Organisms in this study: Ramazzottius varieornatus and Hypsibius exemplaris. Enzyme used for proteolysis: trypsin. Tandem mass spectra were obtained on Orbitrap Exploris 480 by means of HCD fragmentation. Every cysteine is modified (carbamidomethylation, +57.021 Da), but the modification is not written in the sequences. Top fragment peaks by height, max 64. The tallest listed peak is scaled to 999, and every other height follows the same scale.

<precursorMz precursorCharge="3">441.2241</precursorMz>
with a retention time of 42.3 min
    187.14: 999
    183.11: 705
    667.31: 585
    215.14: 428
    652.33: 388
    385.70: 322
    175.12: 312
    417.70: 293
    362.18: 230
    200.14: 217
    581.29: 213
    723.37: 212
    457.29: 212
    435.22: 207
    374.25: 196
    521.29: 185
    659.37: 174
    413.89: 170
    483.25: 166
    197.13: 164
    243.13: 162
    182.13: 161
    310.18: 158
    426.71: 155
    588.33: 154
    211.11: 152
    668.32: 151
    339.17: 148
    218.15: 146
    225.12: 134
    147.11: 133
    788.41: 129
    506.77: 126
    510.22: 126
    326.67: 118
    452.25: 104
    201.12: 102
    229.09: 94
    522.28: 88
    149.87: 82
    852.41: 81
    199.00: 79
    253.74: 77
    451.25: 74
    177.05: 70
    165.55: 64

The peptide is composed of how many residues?
Its length is 11 residues.

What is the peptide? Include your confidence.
{"QVELEAMM(+15.99)AKR": "strong"}

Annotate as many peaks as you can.
175.12 y1, 200.14 a2, 211.11 b2-NH3, 326.67 y5(2+), 339.17 b3-H2O, 362.18 y6(2+), 374.25 y3, 417.70 y7-H2O(2+), 426.71 y7(2+), 435.22 prec-H2O(3+), 451.25 y8-CH4SO(2+), 452.25 b4-H2O, 457.29 y4-CH4SO, 483.25 y8(2+), 521.29 y4, 581.29 b5-H2O, 588.33 y5-CH4SO, 652.33 y5, 659.37 y6-CH4SO, 723.37 y6, 788.41 y7-CH4SO, 852.41 y7

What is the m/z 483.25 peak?
m/z 483.25 is identified as y8(2+), representing the last 8 residues (LEAMMAKR), charge 2+.